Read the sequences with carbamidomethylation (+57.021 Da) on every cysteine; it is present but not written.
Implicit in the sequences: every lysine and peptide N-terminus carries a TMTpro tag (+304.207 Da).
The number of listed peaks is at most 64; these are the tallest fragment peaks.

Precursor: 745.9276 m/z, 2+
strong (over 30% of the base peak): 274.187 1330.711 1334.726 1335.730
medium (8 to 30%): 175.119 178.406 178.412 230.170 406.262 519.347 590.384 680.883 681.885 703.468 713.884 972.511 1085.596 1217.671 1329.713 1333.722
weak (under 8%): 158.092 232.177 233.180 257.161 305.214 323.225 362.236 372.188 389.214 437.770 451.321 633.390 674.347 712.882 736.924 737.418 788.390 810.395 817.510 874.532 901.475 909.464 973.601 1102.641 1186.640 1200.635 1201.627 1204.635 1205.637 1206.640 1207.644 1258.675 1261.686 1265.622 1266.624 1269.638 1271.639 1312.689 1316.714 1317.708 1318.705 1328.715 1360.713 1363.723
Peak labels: 175.119 y1, 274.187 y2, 389.214 y3, 674.347 y6, 788.390 y7, 901.475 y8, 972.511 y9, 1085.596 y10, 406.262 b1, 519.347 b2, 590.384 b3, 703.468 b4, 817.510 b5, 874.532 b6, 973.601 b7, 1102.641 b8, 1217.671 b9, 158.092 y1-NH3, 257.161 y2-NH3, 372.188 y3-NH3, 1200.635 b9-NH3, 736.924 prec-H2O++, 737.418 prec-NH3++, 305.214 whole tag
Proposed peptides:
- TIALNGVEDVR, 0.99
Modifications: only the fixed ones; Calculated monoisotopic mass: 1489.8425 Da; Precursor mass error: -1.2 ppm; Bond coverage: 10 of 10; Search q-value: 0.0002; Source protein: Mitochondrial import inner membrane translocase subunit TIM50 (TIMM50, Q3ZCQ8); Residues: 285-295; Protein's organism: Homo sapiens; Stretches of unproven order: none

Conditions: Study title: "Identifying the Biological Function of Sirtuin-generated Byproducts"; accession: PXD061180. The analysed material came from Homo sapiens. Recorded for this sample: strain: HCT116; material: cell lysate; extract: soluble fraction after 48-58 °C heat gradient; multiplexed treatments: water control, O-acetyl-ADP-ribose, ADP-ribose, nicotinamide, NAD, AMP (1 mM each). Digestion protease: trypsin. Setup: Orbitrap Fusion Lumos, HCD.